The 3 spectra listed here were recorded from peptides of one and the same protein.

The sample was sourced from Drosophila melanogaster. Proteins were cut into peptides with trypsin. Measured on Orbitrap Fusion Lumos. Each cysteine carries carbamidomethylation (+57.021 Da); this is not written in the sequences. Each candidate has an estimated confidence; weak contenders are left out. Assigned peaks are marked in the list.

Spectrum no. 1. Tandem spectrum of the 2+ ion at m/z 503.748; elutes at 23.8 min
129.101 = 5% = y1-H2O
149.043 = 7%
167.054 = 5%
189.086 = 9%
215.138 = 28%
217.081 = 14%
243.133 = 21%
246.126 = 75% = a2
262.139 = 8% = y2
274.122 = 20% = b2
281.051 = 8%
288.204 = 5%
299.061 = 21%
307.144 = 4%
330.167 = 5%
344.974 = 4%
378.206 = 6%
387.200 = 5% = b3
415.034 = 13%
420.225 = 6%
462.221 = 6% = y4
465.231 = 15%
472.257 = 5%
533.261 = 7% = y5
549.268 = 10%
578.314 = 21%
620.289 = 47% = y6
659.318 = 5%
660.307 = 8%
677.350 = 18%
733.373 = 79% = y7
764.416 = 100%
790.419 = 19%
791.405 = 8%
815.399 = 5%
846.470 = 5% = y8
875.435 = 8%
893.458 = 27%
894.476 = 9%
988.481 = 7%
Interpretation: CIISAAEDK
Posterior probability: 99%

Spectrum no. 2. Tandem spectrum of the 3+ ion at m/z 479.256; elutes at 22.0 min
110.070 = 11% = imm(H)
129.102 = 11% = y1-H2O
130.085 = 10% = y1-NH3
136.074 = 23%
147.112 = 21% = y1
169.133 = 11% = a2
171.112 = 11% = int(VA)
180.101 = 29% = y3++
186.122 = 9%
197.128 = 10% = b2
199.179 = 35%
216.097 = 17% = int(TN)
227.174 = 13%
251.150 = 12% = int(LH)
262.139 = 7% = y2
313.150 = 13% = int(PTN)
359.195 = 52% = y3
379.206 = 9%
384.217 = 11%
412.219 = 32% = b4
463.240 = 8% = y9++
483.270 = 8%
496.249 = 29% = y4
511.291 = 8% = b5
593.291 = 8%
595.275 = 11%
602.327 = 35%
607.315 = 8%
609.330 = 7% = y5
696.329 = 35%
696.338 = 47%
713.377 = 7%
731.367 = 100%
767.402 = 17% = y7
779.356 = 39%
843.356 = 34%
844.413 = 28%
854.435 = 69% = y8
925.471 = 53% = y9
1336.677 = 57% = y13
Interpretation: VPTNVASASLHPDK
Posterior probability: 99%

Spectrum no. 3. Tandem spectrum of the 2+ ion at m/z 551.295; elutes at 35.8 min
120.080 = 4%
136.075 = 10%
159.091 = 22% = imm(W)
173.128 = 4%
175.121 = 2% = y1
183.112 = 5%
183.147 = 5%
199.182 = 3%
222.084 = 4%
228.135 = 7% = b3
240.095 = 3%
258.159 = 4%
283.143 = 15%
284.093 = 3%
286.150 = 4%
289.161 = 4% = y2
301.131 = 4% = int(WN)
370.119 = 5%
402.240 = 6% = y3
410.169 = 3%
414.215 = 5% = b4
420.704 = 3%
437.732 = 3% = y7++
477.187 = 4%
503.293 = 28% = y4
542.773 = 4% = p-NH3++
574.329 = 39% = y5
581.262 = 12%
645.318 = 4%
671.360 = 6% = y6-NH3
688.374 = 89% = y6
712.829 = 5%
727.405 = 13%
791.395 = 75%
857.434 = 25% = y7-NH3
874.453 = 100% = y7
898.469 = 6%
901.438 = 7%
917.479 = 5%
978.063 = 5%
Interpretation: GAVWNATLNR
Posterior probability: 99%

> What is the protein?
Serine-threonine kinase receptor-associated protein (wmd, Q9W1N4).

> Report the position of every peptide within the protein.
GAVWNATLNR (63-72), CIISAAEDK (160-168), VPTNVASASLHPDK (226-239).

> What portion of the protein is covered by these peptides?
Together they cover 33 out of 328 residues (10%).